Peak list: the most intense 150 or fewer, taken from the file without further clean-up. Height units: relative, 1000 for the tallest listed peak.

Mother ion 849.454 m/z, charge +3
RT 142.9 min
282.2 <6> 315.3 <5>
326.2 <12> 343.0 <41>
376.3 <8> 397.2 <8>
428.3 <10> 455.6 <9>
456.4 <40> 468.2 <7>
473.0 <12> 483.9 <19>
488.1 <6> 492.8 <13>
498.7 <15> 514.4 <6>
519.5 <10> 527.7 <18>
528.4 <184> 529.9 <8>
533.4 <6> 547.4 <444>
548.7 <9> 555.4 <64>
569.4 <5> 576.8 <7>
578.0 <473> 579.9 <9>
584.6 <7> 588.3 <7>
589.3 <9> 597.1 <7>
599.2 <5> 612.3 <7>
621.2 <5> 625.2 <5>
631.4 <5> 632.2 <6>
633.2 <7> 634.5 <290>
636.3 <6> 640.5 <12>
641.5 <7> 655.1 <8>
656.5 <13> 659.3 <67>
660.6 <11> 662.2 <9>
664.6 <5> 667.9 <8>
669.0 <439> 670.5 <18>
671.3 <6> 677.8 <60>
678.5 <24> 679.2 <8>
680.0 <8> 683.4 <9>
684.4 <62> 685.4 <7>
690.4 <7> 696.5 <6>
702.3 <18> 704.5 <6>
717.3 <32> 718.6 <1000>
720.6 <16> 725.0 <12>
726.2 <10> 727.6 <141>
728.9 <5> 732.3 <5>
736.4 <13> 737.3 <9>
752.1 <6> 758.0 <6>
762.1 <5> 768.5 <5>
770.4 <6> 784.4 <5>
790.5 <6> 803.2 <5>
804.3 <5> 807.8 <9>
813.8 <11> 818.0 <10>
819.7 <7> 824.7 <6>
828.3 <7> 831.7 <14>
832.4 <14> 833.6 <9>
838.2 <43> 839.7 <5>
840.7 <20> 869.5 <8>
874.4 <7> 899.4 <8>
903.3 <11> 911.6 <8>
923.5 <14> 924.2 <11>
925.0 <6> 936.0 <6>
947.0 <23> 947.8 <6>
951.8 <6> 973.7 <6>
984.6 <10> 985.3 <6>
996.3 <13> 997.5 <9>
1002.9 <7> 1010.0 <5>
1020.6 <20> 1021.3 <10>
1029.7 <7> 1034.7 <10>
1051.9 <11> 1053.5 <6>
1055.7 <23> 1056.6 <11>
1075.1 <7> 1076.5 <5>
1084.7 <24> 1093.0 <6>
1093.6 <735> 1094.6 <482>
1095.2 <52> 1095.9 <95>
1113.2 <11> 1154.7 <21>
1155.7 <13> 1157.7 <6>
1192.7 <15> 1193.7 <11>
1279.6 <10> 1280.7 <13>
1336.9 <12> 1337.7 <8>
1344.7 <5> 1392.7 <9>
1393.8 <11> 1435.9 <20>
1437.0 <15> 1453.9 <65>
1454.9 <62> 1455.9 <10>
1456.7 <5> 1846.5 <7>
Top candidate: [TMT6plex]-DVSQPLDAVISVPPYFTNAQR, probability 99%
Modifications: a TMT 6/10/11-plex tag on the N-terminus | Calculated monoisotopic mass: 2545.3379 Da | Bonds covered: 6 of 20 | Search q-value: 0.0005 | Source protein: 97 kDa heat shock protein (PAPYR_1497, A0ABQ8UTH8) | Precursor neutral mass: 2545.340 Da | Residues whose order the peaks leave open: D1-Q4, P5-A8, P13-R21
Peak labels: 718.6 b12-H2O^2+ | 1093.6 y9 | 1094.6 y9 isotope | 578.0 b9^2+ | 547.4 y9^2+ | 669.0 b11-H2O^2+ | 634.5 b10^2+ | 528.4 b8^2+ | 727.6 b12^2+ | 659.3 b4 | 1453.9 b12 | 1454.9 b12 isotope | 677.8 b11^2+ | 1055.7 b8 | 1154.7 b9 | 1435.9 b12-H2O | 1437.0 b12-H2O isotope | 1155.7 b9 isotope | 1056.6 b8 isotope

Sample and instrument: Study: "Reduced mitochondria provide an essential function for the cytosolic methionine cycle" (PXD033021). Derived from Paratrimastix pyriformis. Sample conditions: material: cells; tmt channels: differential centrifugation subcellular fractions (LOPIT). Digestion of the proteins employed trypsin. Mass spectrometer: Orbitrap Fusion. Fragmentation method: CID. MS2 resolution: low (0.5 m/z tolerance).